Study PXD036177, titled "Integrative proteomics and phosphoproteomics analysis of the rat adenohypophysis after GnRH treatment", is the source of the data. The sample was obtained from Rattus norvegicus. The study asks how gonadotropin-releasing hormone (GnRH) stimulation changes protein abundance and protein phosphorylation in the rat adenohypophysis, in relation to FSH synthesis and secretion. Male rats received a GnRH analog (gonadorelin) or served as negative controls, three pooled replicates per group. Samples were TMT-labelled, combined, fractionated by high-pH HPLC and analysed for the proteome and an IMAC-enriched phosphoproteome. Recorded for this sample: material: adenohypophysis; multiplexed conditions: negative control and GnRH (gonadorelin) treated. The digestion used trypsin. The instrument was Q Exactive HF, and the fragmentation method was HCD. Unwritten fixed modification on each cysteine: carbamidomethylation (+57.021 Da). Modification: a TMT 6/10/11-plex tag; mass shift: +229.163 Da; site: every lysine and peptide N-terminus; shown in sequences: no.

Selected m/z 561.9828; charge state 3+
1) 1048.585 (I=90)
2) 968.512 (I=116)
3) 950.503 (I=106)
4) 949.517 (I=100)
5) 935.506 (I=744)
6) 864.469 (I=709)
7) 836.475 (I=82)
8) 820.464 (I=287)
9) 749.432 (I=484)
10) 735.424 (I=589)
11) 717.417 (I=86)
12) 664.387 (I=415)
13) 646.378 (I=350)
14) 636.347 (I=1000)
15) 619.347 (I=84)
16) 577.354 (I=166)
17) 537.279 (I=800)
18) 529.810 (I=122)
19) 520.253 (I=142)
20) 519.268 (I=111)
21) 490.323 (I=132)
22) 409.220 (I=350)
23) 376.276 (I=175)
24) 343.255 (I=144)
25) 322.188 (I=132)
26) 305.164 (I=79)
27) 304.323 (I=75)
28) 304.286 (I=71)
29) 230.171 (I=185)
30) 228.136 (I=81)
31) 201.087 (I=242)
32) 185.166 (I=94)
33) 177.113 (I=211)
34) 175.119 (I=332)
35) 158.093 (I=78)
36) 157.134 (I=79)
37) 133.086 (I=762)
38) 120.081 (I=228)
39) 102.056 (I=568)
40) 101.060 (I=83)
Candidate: IFSSAEALVQSFR
Posterior probability: 0.99
Chemical formula: C74[13C]4H123N18[15N]O22
Monoisotopic mass: 1682.9195 Da
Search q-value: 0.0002
Protein match: Ubiquitin-protein ligase E3A (Ube3a, A0ABK0L068)
Protein positions: 149-161
Protein's organism: Rattus norvegicus
Residues whose order the peaks leave open: none
Annotation:
imm(E)	102.056
imm(F)	120.081
y1-NH3	158.093
y1	175.119
int AE	201.087
int VQ	228.136
tag ion	230.171
y2-NH3	305.164
y2	322.188
b1	343.255
y3	409.220
b2	490.323
y4-H2O	519.268
y4-NH3	520.253
y4	537.279
b3	577.354
y5	636.347
b4-H2O	646.378
b4	664.387
b5-H2O	717.417
b5	735.424
y6	749.432
y7	820.464
a6	836.475
b6	864.469
b7	935.506
y8	949.517
b8	1048.585